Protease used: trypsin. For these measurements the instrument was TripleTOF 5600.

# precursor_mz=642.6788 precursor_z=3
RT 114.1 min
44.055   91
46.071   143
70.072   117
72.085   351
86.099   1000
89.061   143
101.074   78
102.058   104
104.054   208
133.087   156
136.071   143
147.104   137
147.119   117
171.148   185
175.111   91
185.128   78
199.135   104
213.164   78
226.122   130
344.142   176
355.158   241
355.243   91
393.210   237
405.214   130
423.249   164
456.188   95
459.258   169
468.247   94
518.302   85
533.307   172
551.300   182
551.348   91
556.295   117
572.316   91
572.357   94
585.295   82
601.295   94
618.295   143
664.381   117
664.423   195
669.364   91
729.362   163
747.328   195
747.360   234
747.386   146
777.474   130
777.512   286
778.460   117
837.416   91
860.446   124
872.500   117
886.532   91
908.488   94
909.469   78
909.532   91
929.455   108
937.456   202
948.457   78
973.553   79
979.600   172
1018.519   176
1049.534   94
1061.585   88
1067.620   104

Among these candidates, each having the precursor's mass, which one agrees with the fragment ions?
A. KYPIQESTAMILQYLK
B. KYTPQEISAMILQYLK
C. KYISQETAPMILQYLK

(B)
The number of matched b and y ions is 6 for A, 9 for B and 5 for C.

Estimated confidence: 0.99
Fragment assignments: {"86.099": "imm(L/I)", "104.054": "imm(M)", "355.158": "internal PQE", "393.210": "b3", "405.214": "internal LQY", "423.249": "y3", "468.247": "internal PQEI", "533.307": "y4-H2O", "551.300": "y4", "601.295": "b5-NH3", "618.295": "b5", "664.423": "y5", "729.362": "b6-H2O", "747.360": "b6", "777.474": "y6", "860.446": "b7", "908.488": "y7", "929.455": "b8-H2O", "979.600": "y8", "1018.519": "b9", "1049.534": "y9-NH3"}